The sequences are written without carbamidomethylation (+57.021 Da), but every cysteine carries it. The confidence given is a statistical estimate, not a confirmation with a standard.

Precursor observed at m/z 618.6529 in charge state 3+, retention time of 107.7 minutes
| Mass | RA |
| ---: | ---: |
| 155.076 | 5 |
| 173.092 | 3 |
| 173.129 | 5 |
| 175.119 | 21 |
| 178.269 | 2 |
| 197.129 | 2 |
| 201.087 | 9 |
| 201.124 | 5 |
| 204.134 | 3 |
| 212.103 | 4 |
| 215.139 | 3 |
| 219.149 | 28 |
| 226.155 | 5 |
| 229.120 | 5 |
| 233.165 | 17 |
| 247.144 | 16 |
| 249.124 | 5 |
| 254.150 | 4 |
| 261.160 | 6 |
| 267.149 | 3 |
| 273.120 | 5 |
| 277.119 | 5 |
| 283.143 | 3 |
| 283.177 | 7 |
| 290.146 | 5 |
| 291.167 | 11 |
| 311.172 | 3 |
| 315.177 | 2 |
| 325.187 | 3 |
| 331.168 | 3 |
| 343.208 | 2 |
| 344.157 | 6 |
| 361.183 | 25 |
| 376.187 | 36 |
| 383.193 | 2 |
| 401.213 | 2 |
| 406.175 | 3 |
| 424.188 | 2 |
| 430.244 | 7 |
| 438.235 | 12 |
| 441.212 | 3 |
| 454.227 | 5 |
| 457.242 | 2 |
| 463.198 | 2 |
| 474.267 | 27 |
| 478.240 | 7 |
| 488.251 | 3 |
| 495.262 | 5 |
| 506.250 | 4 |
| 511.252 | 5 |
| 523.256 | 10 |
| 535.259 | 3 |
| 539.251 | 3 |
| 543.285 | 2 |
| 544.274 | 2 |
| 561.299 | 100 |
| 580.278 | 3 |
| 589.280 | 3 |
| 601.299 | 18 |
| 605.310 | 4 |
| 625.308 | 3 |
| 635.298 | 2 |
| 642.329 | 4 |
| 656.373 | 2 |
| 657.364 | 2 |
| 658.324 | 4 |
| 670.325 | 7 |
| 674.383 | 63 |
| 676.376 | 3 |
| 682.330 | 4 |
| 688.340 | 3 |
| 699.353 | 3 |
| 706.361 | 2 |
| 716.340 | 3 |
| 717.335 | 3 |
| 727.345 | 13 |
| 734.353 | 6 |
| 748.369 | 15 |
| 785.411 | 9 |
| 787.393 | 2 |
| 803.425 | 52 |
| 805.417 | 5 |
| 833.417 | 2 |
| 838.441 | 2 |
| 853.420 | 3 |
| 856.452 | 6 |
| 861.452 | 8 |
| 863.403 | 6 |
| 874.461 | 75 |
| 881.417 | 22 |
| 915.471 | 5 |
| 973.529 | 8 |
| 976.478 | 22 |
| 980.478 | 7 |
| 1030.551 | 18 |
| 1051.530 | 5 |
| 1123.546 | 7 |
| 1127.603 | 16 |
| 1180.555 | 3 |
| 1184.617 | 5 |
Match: FVEFFGPGVAELSIADR
Probability: 99%
Next best: none
Chemical formula: C87H128N20O25; Monoisotopic mass: 1852.9359 Da; Cleavages seen: 15 of 16; Protein match: aconitate hydratase (g.43135, A0A1B6FJ31); Location: 41-57; Observed mass: 1852.937 Da; Residues the ladder does not order: F1-V2
Fragment assignments: 175.119 = y1+; 290.146 = y2+; 361.183 = y3+; 474.267 = y4+; 561.299 = y5+; 674.383 = y6+; 803.425 = y7+; 874.461 = y8+; 973.529 = y9+; 1030.551 = y10+; 1127.603 = y11+; 1184.617 = y12+; 247.144 = b2+; 376.187 = b3+; 523.256 = b4+; 670.325 = b5+; 727.345 = b6+; 881.417 = b8+; 980.478 = b9+; 1051.530 = b10+; 1180.555 = b11+; 273.120 = y2-NH3+; 344.157 = y3-NH3+; 457.242 = y4-NH3+; 543.285 = y5-H2O+; 544.274 = y5-NH3+; 656.373 = y6-H2O+; 785.411 = y7-H2O+; 856.452 = y8-H2O+; 863.403 = b8-H2O+; 219.149 = a2+; 495.262 = a4+; 642.329 = a5+; 699.353 = a6+; 853.420 = a8+; 173.092 = internal-AE-CO; 173.129 = internal-LS-CO; 201.087 = internal-AE; 201.124 = internal-LS; 212.103 = internal-GPG; 229.120 = internal-VE; 249.124 = internal-EF-CO; 254.150 = internal-PGV; 277.119 = internal-EF; 311.172 = internal-GPGV; 325.187 = internal-PGVA; 406.175 = internal-EFF-H2O; 424.188 = internal-EFF; 454.227 = internal-PGVAE

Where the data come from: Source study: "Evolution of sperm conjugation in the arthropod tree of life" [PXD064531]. Sample conditions: organism: Cuerna striata; material: spermatostyles (pooled from several males); extract: SDS-PAGE gel slice, in-gel tryptic digest; fraction: gel slice 2. For digestion, trypsin was used. The mass spectrometer used for acquisition was Orbitrap Fusion Lumos.